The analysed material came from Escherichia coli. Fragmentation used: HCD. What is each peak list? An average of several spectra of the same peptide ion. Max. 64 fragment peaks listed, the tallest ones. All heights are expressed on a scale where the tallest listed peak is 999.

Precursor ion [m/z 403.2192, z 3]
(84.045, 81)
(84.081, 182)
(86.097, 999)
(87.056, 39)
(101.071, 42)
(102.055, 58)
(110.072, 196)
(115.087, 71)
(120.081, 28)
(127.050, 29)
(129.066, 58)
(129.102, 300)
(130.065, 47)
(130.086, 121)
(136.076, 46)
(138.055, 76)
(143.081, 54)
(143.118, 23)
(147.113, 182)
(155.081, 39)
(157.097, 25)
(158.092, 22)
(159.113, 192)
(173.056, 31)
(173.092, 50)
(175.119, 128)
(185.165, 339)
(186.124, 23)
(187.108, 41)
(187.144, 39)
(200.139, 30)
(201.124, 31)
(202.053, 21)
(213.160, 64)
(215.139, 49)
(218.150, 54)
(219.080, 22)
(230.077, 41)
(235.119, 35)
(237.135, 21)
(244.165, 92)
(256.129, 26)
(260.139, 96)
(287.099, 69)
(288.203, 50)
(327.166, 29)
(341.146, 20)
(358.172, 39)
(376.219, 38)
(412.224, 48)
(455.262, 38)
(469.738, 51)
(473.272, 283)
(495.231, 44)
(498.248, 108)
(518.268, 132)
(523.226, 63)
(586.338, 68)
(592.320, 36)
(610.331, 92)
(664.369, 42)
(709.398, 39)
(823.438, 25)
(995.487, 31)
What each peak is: 147.113 -> y(1), 218.150 -> y(2), 376.219 -> y(4), 473.272 -> y(5), 610.331 -> y(6), 709.398 -> y(7), 823.438 -> y(8), 412.224 -> y(8)^2, 469.738 -> y(9)^2, 995.487 -> y(10), 498.248 -> y(10)^2, 213.160 -> b(2), 129.102 -> y(1)-H2O, 130.086 -> y(1)-NH3, 200.139 -> y(2)-H2O, 201.124 -> y(2)-NH3, 455.262 -> y(5)-H2O, 592.320 -> y(6)-H2O, 185.165 -> a(2), 155.081 -> internal-PG, 157.097 -> internal-VG, 173.056 -> internal-GN[Deamidated], 173.092 -> internal-TA, 230.077 -> internal-N[Deamidated]N, 235.119 -> internal-HP, 237.135 -> internal-VH, 256.129 -> internal-PGT, 287.099 -> internal-GN[Deamidated]N, 327.166 -> internal-PGTA, 84.081 -> immonium K-NH3, 86.097 -> immonium L/I, 87.056 -> immonium N, 110.072 -> immonium H
Potential peptides: {"IVGN[Deamidated]NVHPGTAK": "95%"}
PTMs: deamidation on N4 | Intensity explained: 67% | Residues whose order the peaks leave open: I1-V2, G9-T10